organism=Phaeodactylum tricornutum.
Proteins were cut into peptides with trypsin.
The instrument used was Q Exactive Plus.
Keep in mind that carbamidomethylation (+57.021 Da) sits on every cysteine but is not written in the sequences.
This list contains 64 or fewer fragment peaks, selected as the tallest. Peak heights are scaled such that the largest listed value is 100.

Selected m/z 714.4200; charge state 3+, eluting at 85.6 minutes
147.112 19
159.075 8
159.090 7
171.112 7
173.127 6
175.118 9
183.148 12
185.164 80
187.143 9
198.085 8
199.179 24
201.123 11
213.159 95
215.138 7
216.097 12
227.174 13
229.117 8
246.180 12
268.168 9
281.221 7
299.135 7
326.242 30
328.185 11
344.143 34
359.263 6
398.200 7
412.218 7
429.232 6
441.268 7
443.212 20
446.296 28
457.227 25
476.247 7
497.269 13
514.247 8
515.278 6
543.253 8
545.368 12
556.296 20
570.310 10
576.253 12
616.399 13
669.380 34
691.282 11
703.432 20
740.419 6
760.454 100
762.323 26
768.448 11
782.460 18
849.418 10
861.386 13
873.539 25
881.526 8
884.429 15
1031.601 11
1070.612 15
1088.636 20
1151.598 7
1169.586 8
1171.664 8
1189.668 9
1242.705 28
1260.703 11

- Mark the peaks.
  147.11 = y1 +K, 246.18 = y2 +V, 359.26 = y3 +L, 446.30 = y4 +S, 545.37 = y5 +V, 616.40 = y6 +A, 703.43 = y7 +S, 760.45 = y8 +G, 873.54 = y9 +L, 1031.60 = y11 +GT, 1088.64 = y12 +G, 1189.67 = y13 +T, 1260.70 = y14 +A, 213.16 = b2 +VL, 326.24 = b3 +I, 669.38 = b6 +IDD, 782.46 = b7 +L, 881.53 = b8 +V, 215.14 = y4-NH3++, 1070.61 = y12-H2O, 1171.66 = y13-H2O, 1242.71 = y14-H2O, 185.16 = a2, 159.08 = internal-TG, 171.11 = internal-VA, 173.13 = internal-SL-CO, 198.09 = internal-TGG-H2O, 199.18 = internal-LI-CO, 201.12 = internal-SL, 216.10 = internal-TGG, 227.17 = internal-LI, 229.12 = internal-ID, 328.19 = internal-DLV, 344.14 = internal-IDD, 443.21 = internal-DDLV, 457.23 = internal-IIDD

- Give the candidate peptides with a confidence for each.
  VLIIDDLVATGGTLGSAVSLVK 0.99

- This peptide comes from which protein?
  adenine phosphoribosyltransferase (PHATRDRAFT_6834, B7G7K1), residues 107 to 128.

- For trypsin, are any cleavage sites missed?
  None.